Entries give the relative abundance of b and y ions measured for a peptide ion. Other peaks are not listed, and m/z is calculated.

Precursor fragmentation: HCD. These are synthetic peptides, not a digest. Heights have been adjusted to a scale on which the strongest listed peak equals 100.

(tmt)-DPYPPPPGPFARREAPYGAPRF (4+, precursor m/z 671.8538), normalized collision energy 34
166.0863	2	y1
345.1971	28	b1
419.2401	1	y3
442.2499	21	b2
547.2987	1	y5
596.9813	1	y16+++
602.9878	2	b14+++
605.3132	100	b3
629.3322	9	y17+++
660.3520	1	y11++
661.6831	11	y18+++
694.0341	16	y19+++
702.3660	1	b4
732.3794	2	b18+++
756.0584	1	b19+++
780.7394	4	y21+++
807.4148	3	y7
817.9312	2	y14++
840.4431	3	b21+++
846.4419	3	y15++
878.4519	4	y8
894.9683	15	y16++
896.4716	2	b6
943.4946	14	y17++
992.0210	9	y18++
1007.4945	1	y9
1040.5474	3	y19++

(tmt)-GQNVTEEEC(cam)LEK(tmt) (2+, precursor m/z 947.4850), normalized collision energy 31
287.1917	24	b1
376.2757	100	y1
415.2502	48	b2
505.3183	43	y2
529.2932	49	b3
618.4024	11	y3
628.3616	59	b4
729.4092	30	b5
778.4330	40	y4
858.4518	39	b6
907.4756	42	y5
987.4944	59	b7
1036.5182	51	y6
1116.5371	38	b8
1165.5608	25	y7
1266.6085	85	y8
1276.5677	21	b9
1365.6769	12	y9
1389.6517	31	b10
1479.7198	38	y10
1518.6943	54	b11

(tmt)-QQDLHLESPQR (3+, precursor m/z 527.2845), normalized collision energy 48
175.1190	28	y1
244.1348	2	y4++
303.1775	2	y2
358.2288	26	b1
365.1981	2	y6++
400.2303	10	y3
426.2323	6	b5++
433.7276	2	y7++
486.2874	14	b2
487.2623	23	y4
601.3143	100	b3
616.3049	16	y5
714.3984	16	b4
729.3890	15	y6
866.4479	2	y7

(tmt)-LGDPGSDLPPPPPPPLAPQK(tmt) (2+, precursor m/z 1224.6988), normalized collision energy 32
343.2543	5	b1
376.2757	10	y1
400.2757	2	b2
515.3027	100	b3
601.3871	57	y3
635.8896	32	y10++
672.4242	12	y4
684.4161	8	y11++
732.9424	22	y12++
756.4089	2	b6
871.4359	64	b7
882.5610	7	y6
967.5511	5	y17++
979.6138	22	y7
984.5200	70	b8
1076.6665	42	y8
1081.5728	32	b9
1173.7194	44	y9
1178.6255	9	b10
1270.7721	36	y10
1275.6782	7	b11
1367.8248	14	y11
1372.7310	2	b12
1464.8776	15	y12
1469.7838	3	b13

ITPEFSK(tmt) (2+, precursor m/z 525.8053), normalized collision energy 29
215.1390	5	b2
376.2757	7	y1
418.7394	100	y5++
463.3078	14	y2
469.2632	9	y6++
610.3762	35	y3
739.4188	11	y4
836.4716	17	y5

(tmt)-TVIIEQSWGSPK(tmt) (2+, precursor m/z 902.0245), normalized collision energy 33
331.2179	24	b1
376.2757	8	y1
430.2863	46	b2
473.3285	100	y2
543.3704	78	b3
560.3605	20	y3
617.3820	43	y4
656.4544	43	b4
785.4970	36	b5
803.4613	30	y5
890.4933	34	y6
913.5556	25	b6
1000.5876	19	b7
1018.5519	16	y7
1147.5945	30	y8
1243.6884	11	b9
1260.6786	21	y9
1330.7205	15	b10
1373.7626	12	y10
1472.8311	7	y11

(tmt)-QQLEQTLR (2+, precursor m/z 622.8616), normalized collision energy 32
175.1190	100	y1
358.2288	43	b1
486.2874	29	b2
517.3093	43	y4
599.3714	29	b3
728.4140	57	b4
856.4726	29	b5
887.4945	29	y7
957.5203	29	b6
1070.6044	14	b7

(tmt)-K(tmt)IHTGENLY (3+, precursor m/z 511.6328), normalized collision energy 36
182.0812	11	y1
294.2177	1	b1++
295.1652	2	y2
350.7597	6	b2++
419.2892	26	b3++
469.8130	11	b4++
498.3238	12	b5++
562.8450	37	b6++
587.4281	5	b1
619.8665	100	b7++
676.4086	4	b8++
700.5121	3	b2
837.5711	2	b3

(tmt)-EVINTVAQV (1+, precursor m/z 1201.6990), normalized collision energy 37
246.1448	2	y2
359.2128	100	b1
458.2812	100	b2
571.3653	52	b3
685.4082	67	b4
786.4559	44	b5
885.5243	15	b6
956.5614	11	b7
1084.6200	4	b8